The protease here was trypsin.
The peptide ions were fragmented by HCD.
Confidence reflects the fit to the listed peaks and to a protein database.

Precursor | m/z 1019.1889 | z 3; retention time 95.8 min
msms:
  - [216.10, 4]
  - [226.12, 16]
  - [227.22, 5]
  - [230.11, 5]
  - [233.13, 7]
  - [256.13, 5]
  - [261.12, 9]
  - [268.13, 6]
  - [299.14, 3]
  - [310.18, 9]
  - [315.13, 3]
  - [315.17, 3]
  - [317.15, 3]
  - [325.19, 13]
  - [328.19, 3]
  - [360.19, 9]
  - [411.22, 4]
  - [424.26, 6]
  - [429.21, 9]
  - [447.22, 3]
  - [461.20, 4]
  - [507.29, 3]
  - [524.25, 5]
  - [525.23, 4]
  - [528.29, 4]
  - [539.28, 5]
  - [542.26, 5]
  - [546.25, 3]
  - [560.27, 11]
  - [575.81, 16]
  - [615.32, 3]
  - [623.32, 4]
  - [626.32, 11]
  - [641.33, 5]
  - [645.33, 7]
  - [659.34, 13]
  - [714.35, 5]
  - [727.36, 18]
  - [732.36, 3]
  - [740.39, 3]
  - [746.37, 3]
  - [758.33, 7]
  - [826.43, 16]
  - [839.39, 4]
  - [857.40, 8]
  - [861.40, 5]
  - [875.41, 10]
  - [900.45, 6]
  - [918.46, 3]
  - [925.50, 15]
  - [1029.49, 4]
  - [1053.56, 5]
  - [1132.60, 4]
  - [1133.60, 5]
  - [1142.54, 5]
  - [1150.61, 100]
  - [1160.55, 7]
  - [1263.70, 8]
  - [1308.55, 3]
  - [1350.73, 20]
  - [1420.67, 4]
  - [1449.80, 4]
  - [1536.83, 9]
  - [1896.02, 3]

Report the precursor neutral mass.
Neutral mass: 3054.545 Da; formula: (m/z − 1.00728) × 3.

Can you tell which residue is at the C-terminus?
Lysine, i.e. K.

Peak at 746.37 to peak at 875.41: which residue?
For a gap of 129.04, the match is glutamate (E), with residue mass 129.04.

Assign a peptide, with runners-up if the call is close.
GSTSQVVSEPSTPYVSVSLPQVVTSQTYK
Confidence: 99%

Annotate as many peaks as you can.
y2 (310.18), y3 (411.22), y4 (539.28), y5 (626.32), y6 (727.36), y7 (826.43), y8 (925.50), y9 (1053.56), y10 (1150.61), y10++ (575.81), y11 (1263.70), y12 (1350.73), y13 (1449.80), y14 (1536.83), y17 (1896.02), b5 (461.20), b6 (560.27), b7 (659.34), b8 (746.37), b9 (875.41), b12 (1160.55), b14 (1420.67), y10-H2O (1132.60), b4-H2O (315.13), b6-H2O (542.26), b7-H2O (641.33), b9-H2O (857.40), b12-H2O (1142.54), internal-SQ (216.10), internal-PQ (226.12), internal-QT (230.11), internal-PY-CO (233.13), internal-PY (261.12), internal-TSQ-H2O (299.14), internal-SQV (315.17), internal-TSQ (317.15), internal-PQV (325.19), internal-PYV (360.19), internal-PQVV (424.26), internal-PYVS (447.22), internal-PSTPYV (645.33), y10-H2O isotope (1133.60)

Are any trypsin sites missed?
Zero.

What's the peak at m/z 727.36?
m/z 727.36 is identified as y6, representing the last 6 residues (TSQTYK), charge 1+.

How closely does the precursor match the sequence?
The m/z calculates to 1019.1872, so the error is +1.7 ppm.